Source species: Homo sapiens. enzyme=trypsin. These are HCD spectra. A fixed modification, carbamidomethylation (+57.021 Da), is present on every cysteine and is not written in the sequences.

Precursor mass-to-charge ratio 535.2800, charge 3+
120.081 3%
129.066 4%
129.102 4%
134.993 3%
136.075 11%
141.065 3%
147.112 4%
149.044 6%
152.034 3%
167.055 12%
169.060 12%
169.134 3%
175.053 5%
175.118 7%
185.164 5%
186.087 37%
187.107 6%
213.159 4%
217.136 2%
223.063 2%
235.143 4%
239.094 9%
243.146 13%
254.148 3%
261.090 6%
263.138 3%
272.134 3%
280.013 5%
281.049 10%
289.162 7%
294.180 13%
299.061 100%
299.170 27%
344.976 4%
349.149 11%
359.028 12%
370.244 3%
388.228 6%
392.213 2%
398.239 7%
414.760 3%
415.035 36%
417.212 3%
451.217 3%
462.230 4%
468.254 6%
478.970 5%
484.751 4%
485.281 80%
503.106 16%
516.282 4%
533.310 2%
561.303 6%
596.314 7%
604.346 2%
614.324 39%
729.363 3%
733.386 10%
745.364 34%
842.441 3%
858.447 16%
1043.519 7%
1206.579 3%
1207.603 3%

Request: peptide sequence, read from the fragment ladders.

The precursor appears at m/z 535.2800 with charge 3+; its neutral mass is 1602.818 Da.

y series, reading in from the C-terminus, initial value water plus a proton (19.018):
y1 175.118: +156.100 = R
y2 289.162: +114.044 = N
y3 388.228: +99.066 = V
y4 485.281: +97.053 = P
y5 614.324: +129.043 = E
y6 745.364: +131.040 = M
y7 858.447: +113.083 = L/I
y9 1043.519: +185.072 = possibly A + N, or G + Q (order not shown)
y10 1206.579: +163.060 = Y
Intact peptide (MH+) less the final y ion: 397.25 = a gap, not read here

Series: b; read from: N-terminus; start: a proton (1.007):
b2 186.087: +185.080 = possibly A + N, or G + Q (order not shown)
b3 299.170: +113.083 = L/I
b4 398.239: +99.069 = V
b5 561.303: +163.064 = Y

Result: [gap 185.080]LVY[gap 185.072]LMEPVNR, incomplete where a mass is shown. Mass does not tell L from I, so L stands for either.

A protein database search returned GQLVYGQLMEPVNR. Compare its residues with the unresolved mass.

185.080 Da is GQ, whose residues add up to 185.080.
185.072 Da is GQ, whose residues add up to 185.080.
The whole peptide comes to 1602.819 Da, against 1602.818 measured.

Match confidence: 0.99
Ions assigned: y4 at 485.281, y5 at 614.324, b2 at 186.087, y6 at 745.364, b3 at 299.170, y7 at 858.447, y4^2+ at 243.146, b2-17 at 169.060, int(YGQ) at 349.149, imm Y at 136.075, b4 at 398.239, y1 at 175.118, y9 at 1043.519, y5-18 at 596.314, y2 at 289.162, int(ME) at 261.090, y3 at 388.228, y4-17 at 468.254, b5 at 561.303, int(LV-28) at 185.164, int(VY-28) at 235.143, int(YGQL) at 462.230, y8-18^2+ at 484.751, int(LV) at 213.159, b8-17 at 842.441, y10 at 1206.579, a4 at 370.244, y2-17 at 272.134, int(VY) at 263.138, a5 at 533.310